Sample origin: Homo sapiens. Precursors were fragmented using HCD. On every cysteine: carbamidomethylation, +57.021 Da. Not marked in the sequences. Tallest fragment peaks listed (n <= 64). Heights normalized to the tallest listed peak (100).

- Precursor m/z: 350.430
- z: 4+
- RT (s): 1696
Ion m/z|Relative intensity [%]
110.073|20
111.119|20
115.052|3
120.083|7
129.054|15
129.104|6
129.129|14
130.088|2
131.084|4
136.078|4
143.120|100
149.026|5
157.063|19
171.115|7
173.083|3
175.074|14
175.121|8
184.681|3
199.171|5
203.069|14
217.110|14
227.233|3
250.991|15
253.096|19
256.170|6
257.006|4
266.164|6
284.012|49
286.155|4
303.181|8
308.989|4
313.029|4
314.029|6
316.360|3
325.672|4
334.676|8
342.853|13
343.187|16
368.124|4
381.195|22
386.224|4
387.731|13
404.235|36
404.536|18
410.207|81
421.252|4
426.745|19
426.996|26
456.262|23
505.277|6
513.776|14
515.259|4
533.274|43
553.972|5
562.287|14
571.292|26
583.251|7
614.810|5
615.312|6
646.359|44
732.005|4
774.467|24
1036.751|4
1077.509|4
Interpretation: GLSDDHKIETQR
Probability correct: 99%
Also possible: -
Mods: none
Formula: C57H95N19O22
Calculated mass: 1397.6899 Da
Share of listed intensity explained: 61%
Measured neutral mass: 1397.691 Da
Order not shown by the fragments: G1-L2
Explained peaks: 175.121 y1 | 303.181 y2 | 404.235 y3 | 533.274 y4 | 646.359 y5 | 387.731 y6^2 | 456.262 y7^2 | 513.776 y8^2 | 342.853 y8^3 | 571.292 y9^2 | 381.195 y9^3 | 614.810 y10^2 | 410.207 y10^3 | 171.115 b2 | 286.155 y2-NH3 | 515.259 y4-H2O | 562.287 y9-H2O^2 | 143.120 a2 | 175.074 int(SD-CO) | 203.069 int(SD) | 253.096 int(DH) | 266.164 int(HK) | 368.124 int(DDH) | 110.073 imm H | 343.187 y8^3 13C | 615.312 y10^2 13C